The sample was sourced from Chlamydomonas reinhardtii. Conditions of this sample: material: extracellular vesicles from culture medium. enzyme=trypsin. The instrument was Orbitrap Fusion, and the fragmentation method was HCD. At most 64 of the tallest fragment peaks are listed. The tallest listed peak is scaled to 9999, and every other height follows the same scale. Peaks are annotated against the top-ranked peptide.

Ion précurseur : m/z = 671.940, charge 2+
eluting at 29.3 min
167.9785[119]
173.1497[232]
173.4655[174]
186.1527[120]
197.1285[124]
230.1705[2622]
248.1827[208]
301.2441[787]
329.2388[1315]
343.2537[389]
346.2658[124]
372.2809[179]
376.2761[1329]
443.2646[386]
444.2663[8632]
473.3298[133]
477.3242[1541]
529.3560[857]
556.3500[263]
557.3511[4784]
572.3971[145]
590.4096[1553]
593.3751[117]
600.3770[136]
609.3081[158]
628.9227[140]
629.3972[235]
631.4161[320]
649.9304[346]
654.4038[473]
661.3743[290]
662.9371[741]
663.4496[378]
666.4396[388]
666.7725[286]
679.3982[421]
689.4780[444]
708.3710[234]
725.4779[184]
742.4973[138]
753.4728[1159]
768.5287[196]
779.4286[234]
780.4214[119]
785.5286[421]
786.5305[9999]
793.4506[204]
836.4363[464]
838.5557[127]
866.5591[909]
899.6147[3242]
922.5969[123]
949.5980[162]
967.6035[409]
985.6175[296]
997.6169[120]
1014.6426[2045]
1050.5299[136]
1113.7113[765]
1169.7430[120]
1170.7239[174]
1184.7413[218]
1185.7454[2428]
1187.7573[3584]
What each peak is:
197.13 → int(PV)
230.17 → whole tag
301.24 → a1
329.24 → b1
376.28 → y1
444.27 → b2
477.32 → y2
529.36 → a3
557.35 → b3
572.40 → y3-H2O
590.41 → y3
654.40 → b4
662.94 → p-H2O++
689.48 → y4
725.48 → a5
753.47 → b5
786.53 → y5
866.56 → b6
899.61 → y6
949.60 → b7-H2O
967.60 → b7
997.62 → y7-NH3
1014.64 → y7
Interpretation: [TMT6plex]-VDIPVLTK[TMT6plex] [high, 99%]
Modified residues: a TMT 6/10/11-plex tag on the N-terminus and a TMT 6/10/11-plex tag on K8
Chemical formula: C57[13C]8H113N11[15N]2O16
Share of listed intensity explained: 74%
Cleavages seen: 7 of 7
From protein: Pyruvate kinase (CHLRE_05g234700v5, A0A2K3DST4)
Taxon: Chlamydomonas reinhardtii
Measured neutral mass: 1341.865 Da
Order not fixed by the main ion series: none